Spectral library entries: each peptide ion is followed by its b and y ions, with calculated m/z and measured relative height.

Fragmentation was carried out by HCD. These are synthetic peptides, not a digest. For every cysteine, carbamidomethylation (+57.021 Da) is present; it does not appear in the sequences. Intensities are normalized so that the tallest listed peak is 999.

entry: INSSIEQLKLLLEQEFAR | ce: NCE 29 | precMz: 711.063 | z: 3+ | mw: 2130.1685
175.119: 74 "y_1"
228.134: 399 "b_2"
246.156: 52 "y_2"
315.166: 73 "b_3"
393.224: 81 "y_3"
402.198: 32 "b_4"
507.285: 31 "b_9²⁺"
522.267: 107 "y_4"
563.827: 19 "b_10²⁺"
623.861: 71 "y_10²⁺"
644.325: 20 "b_6"
650.326: 196 "y_5"
680.403: 48 "y_11²⁺"
744.433: 73 "y_12²⁺"
772.384: 23 "b_7"
779.368: 315 "y_6"
808.954: 264 "y_13²⁺"
865.496: 184 "y_14²⁺"
885.468: 35 "b_8"
892.452: 373 "y_7"
909.012: 284 "y_15²⁺"
943.517: 66 "b_16²⁺"
952.528: 999 "y_16²⁺"
1005.536: 224 "y_8"
1009.549: 578 "y_17²⁺"
1013.563: 55 "b_9"
1118.620: 175 "y_9"
1126.647: 65 "b_10"
1239.731: 39 "b_11"
1246.715: 104 "y_10"
1359.799: 29 "y_11"
1616.901: 19 "y_13"

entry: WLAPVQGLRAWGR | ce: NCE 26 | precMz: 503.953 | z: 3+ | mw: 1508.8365
175.119: 2 "y_1"
300.171: 124 "b_2"
371.208: 37 "b_3"
408.235: 4 "y_7²⁺"
472.265: 8 "y_8²⁺"
521.799: 13 "y_9²⁺"
570.325: 482 "y_10²⁺"
605.844: 999 "y_11²⁺"
662.386: 297 "y_12²⁺"
668.370: 5 "b_12²⁺"

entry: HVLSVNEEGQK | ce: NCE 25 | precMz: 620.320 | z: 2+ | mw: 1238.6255
147.113: 47 "y_1"
237.135: 728 "b_2"
275.171: 8 "y_2"
332.193: 35 "y_3"
350.219: 108 "b_3"
437.251: 23 "b_4"
454.727: 15 "b_8²⁺"
461.235: 49 "y_4"
483.238: 8 "b_9²⁺"
536.319: 18 "b_5"
551.791: 12 "y_10²⁺"
590.278: 14 "y_5"
650.362: 18 "b_6"
704.321: 57 "y_6"
779.405: 45 "b_7"
803.389: 41 "y_7"
890.421: 221 "y_8"
908.447: 50 "b_8"
965.469: 24 "b_9"
1003.505: 999 "y_9"
1093.527: 47 "b_10"
1102.574: 164 "y_10"

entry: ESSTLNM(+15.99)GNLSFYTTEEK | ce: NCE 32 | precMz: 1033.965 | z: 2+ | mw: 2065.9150
147.113: 139 "y_1"
217.082: 77 "b_2"
276.155: 298 "y_2"
304.114: 25 "b_3"
405.198: 160 "y_3"
506.246: 572 "y_4"
518.246: 53 "b_5"
607.293: 772 "y_5"
632.289: 58 "b_6"
770.357: 793 "y_6"
917.425: 511 "y_7"
1004.457: 999 "y_8"
1117.541: 428 "y_9"
1231.584: 209 "y_10"
1288.606: 810 "y_11"
1435.641: 257 "y_12"
1549.684: 289 "y_13"
1662.768: 72 "y_14"

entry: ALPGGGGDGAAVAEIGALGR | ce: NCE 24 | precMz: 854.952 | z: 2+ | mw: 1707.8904
175.119: 4 "y_1"
185.128: 8 "b_2"
232.140: 10 "y_2"
339.203: 3 "b_4"
345.224: 4 "y_3"
396.224: 3 "b_5"
416.262: 4 "y_4"
453.246: 3 "b_6"
473.283: 19 "y_5"
510.267: 4 "b_7"
586.367: 13 "y_6"
625.294: 5 "b_8"
682.315: 4 "b_9"
685.855: 2 "y_16²⁺"
714.365: 2 "y_17²⁺"
715.410: 10 "y_7"
753.353: 7 "b_10"
762.892: 999 "y_18²⁺"
786.447: 35 "y_8"
824.390: 7 "b_11"
885.515: 20 "y_9"
923.458: 9 "b_12"
956.552: 24 "y_10"
994.495: 3 "b_13"
1027.589: 4 "y_11"
1084.611: 27 "y_12"
1199.638: 4 "y_13"
1236.622: 4 "b_15"
1256.659: 6 "y_14"
1293.643: 3 "b_16"
1313.681: 9 "y_15"
1370.702: 6 "y_16"
1427.724: 8 "y_17"
1524.776: 7 "y_18"

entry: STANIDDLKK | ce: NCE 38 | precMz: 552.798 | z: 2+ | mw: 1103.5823
147.113: 417 "y_1"
189.087: 999 "b_2"
260.124: 87 "b_3"
275.208: 856 "y_2"
366.219: 30 "y_6²⁺"
374.167: 216 "b_4"
388.292: 640 "y_3"
423.240: 84 "y_7²⁺"
458.759: 74 "y_8²⁺"
487.251: 50 "b_5"
503.319: 447 "y_4"
618.346: 822 "y_5"
731.430: 500 "y_6"
845.473: 546 "y_7"
916.510: 615 "y_8"
1017.557: 22 "y_9"

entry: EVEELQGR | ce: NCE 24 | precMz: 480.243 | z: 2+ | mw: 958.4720
175.119: 35 "y_1"
229.118: 324 "b_2"
232.140: 705 "y_2"
237.145: 25 "y_4²⁺"
301.666: 17 "y_5²⁺"
358.161: 56 "b_3"
360.199: 714 "y_3"
366.188: 107 "y_6²⁺"
415.722: 29 "y_7²⁺"
473.283: 724 "y_4"
487.203: 30 "b_4"
600.288: 15 "b_5"
602.326: 639 "y_5"
731.368: 999 "y_6"
830.437: 32 "y_7"

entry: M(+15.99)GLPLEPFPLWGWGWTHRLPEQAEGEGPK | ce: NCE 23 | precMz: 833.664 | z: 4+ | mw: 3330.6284
147.113: 26 "y_1"
205.064: 272 "b_2"
244.166: 12 "y_2"
301.187: 27 "y_3"
318.148: 813 "b_3"
415.201: 10 "b_4"
487.251: 11 "y_5"
528.285: 32 "b_5"
657.328: 68 "b_6"
659.990: 15 "y_17³⁺"
678.998: 17 "y_18³⁺"
724.368: 20 "y_13²⁺"
741.024: 32 "y_19³⁺"
754.380: 84 "b_7"
774.892: 28 "y_14²⁺"
796.742: 18 "b_20³⁺"
811.070: 137 "y_21³⁺"
815.389: 23 "y_8"
860.092: 11 "y_22³⁺"
867.932: 20 "y_15²⁺"
882.442: 13 "b_22³⁺"
892.443: 277 "y_23³⁺"
896.442: 83 "y_16²⁺"
901.449: 21 "b_8"
935.458: 85 "y_24³⁺"
973.152: 13 "y_25³⁺"
989.482: 55 "y_17²⁺"
1005.503: 999 "y_26³⁺"
1017.993: 147 "y_18²⁺"
1041.485: 31 "y_10"
1043.198: 16 "y_27³⁺"
1111.032: 91 "y_19²⁺"
1154.569: 10 "y_11"
1167.574: 12 "y_20²⁺"
1216.101: 157 "y_21²⁺"
1289.635: 21 "y_22²⁺"
1338.161: 222 "y_23²⁺"
1402.683: 40 "y_24²⁺"

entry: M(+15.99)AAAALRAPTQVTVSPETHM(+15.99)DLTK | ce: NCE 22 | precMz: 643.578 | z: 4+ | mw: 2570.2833
147.113: 22 "y_1"
219.080: 519 "b_2"
248.160: 16 "y_2"
290.117: 295 "b_3"
361.154: 155 "b_4"
361.245: 20 "y_3"
431.210: 42 "y_7²⁺"
432.191: 68 "b_5"
485.761: 21 "b_10²⁺"
544.258: 117 "y_9²⁺"
545.275: 37 "b_6"
549.790: 28 "b_11²⁺"
568.282: 13 "y_15³⁺"
587.774: 101 "y_10²⁺"
599.324: 75 "b_12²⁺"
600.633: 38 "y_16³⁺"
624.312: 102 "y_17³⁺"
637.308: 128 "y_11²⁺"
649.848: 42 "b_13²⁺"
650.335: 34 "b_19³⁺"
676.346: 87 "y_18³⁺"
687.832: 183 "y_12²⁺"
714.040: 284 "y_19³⁺"
737.366: 79 "y_13²⁺"
737.719: 522 "y_20³⁺"
742.898: 36 "b_15²⁺"
760.366: 31 "y_6"
761.398: 999 "y_21³⁺"
772.413: 21 "b_8"
785.078: 806 "y_22³⁺"
808.757: 122 "y_23³⁺"
851.919: 25 "y_15²⁺"
900.446: 23 "y_16²⁺"
1087.509: 49 "y_9"
1174.541: 24 "y_10"

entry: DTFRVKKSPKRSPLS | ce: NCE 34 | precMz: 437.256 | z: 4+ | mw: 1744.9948
106.050: 896 "y_1"
217.082: 234 "b_2"
219.134: 37 "y_2"
260.629: 38 "b_4²⁺"
316.187: 25 "y_3"
392.737: 206 "y_7²⁺"
396.568: 20 "b_10³⁺"
436.253: 146 "y_8²⁺"
438.259: 285 "b_7²⁺"
448.602: 74 "b_11³⁺"
461.625: 96 "y_12³⁺"
477.612: 99 "b_12³⁺"
481.775: 195 "b_8²⁺"
510.647: 999 "y_13³⁺"
520.251: 148 "b_4"
530.301: 25 "b_9²⁺"
544.330: 378 "y_14³⁺"
547.658: 588 "b_14³⁺"
559.320: 81 "y_5"
564.348: 61 "y_10²⁺"
613.883: 28 "y_11²⁺"
619.320: 61 "b_5"
687.415: 28 "y_6"
747.415: 164 "b_6"
764.441: 19 "b_13²⁺"
784.468: 147 "y_7"
871.500: 53 "y_8"
875.510: 34 "b_7"
962.542: 15 "b_8"

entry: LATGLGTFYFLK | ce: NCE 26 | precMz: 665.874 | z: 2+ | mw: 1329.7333
147.113: 223 "y_1"
185.128: 880 "b_2"
260.197: 151 "y_2"
286.176: 260 "b_3"
343.198: 252 "b_4"
407.265: 142 "y_3"
456.282: 185 "b_5"
494.779: 62 "y_8²⁺"
513.303: 28 "b_6"
523.289: 41 "y_9²⁺"
570.329: 126 "y_4"
573.813: 377 "y_10²⁺"
609.332: 67 "y_11²⁺"
717.397: 142 "y_5"
761.419: 17 "b_8"
818.445: 166 "y_6"
875.466: 999 "y_7"
988.550: 189 "y_8"
1045.572: 389 "y_9"
1071.551: 18 "b_10"
1146.619: 475 "y_10"
1217.656: 124 "y_11"